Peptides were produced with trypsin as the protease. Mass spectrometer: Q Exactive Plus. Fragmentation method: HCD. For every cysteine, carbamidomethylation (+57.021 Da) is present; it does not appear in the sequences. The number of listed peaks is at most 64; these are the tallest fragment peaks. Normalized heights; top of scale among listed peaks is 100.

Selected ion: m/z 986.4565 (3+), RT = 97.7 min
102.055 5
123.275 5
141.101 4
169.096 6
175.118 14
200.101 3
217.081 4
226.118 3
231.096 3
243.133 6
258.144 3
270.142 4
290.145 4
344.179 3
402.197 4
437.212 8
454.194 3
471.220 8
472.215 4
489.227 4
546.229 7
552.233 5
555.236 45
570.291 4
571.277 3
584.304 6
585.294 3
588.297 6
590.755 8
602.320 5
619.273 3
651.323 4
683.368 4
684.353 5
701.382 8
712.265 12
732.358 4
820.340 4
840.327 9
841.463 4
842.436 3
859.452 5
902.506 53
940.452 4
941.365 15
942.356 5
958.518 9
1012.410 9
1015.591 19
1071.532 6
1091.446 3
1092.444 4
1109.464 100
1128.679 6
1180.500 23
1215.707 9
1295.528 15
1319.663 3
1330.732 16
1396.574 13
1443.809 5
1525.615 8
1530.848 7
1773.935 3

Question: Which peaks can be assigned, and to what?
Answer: 1109.464 (y9), 555.236 (y9++), 1180.500 (y10), 1295.528 (y11), 941.365 (y7), 175.118 (y1), 1396.574 (y12), 712.265 (y5), 840.327 (y6), 1012.410 (y8), 958.518 (b10), 701.382 (b7), 1525.615 (y13), 471.220 (b5-H2O), 437.212 (y3), 590.755 (y10++), 546.229 (y9-H2O++), 169.096 (internal AP), 584.304 (b6-H2O), 243.133 (internal EL), 684.353 (b7-NH3), 102.055 (imm E), 859.452 (b9), 683.368 (b7-H2O), 141.101 (internal AP-CO), 217.081 (internal TD), 290.145 (y2), 402.197 (b4), 1092.444 (y9-NH3), 270.142 (internal PAT), 489.227 (b5), 1091.446 (y9-H2O), 231.096 (internal TE), 344.179 (internal TEL), 258.144 (internal VSA)

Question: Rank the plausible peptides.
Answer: ISNSSLVSAVMTELETDAPATQCDFDR - 0.99

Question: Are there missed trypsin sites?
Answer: No missed cleavages.